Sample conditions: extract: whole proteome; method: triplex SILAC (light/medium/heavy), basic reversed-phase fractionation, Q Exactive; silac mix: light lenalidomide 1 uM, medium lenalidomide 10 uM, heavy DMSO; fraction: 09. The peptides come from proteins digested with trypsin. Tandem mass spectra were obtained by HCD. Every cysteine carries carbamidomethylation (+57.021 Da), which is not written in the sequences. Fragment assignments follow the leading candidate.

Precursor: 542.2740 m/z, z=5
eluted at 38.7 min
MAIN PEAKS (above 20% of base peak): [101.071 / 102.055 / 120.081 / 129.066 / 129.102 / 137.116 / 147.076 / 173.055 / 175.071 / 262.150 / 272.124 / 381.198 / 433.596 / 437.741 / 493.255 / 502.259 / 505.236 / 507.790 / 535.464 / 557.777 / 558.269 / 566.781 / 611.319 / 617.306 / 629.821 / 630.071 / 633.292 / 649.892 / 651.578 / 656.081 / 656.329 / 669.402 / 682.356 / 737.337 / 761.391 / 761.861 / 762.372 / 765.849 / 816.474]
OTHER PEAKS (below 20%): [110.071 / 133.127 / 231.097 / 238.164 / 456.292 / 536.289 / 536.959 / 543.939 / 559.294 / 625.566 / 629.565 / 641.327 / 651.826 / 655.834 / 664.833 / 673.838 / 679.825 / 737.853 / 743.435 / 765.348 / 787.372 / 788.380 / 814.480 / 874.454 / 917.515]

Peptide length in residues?
It has 23 residues.

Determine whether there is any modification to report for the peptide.
No.

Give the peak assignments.
262.150 → y2 +SR
505.236 → y4 +NE
633.292 → y5 +Q
761.391 → y6 +K
381.198 → y6++
437.741 → y7++ +L
502.259 → y8++ +E
566.781 → y9++ +E
617.306 → y10++ +T
175.071 → b2 +SS
788.380 → b7
673.838 → b12++
493.255 → y8-H2O++
557.777 → y9-H2O++
558.269 → y9-NH3++
787.372 → y13-H2O++
641.327 → b6-H2O
664.833 → b12-H2O++
147.076 → a2
101.071 → Q immonium
102.055 → E immonium

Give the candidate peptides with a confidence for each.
{"SSENKLETKVETQTEELKQNESR": 0.99}

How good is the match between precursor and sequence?
Calculation gives m/z 542.2734, hence an error of +1.0 ppm.

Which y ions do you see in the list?
y2, y4, y5, y6, y7, y8, y9 and y10.

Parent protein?
Nipped-B-like protein (NIPBL, Q6KC79), residues 635 to 657.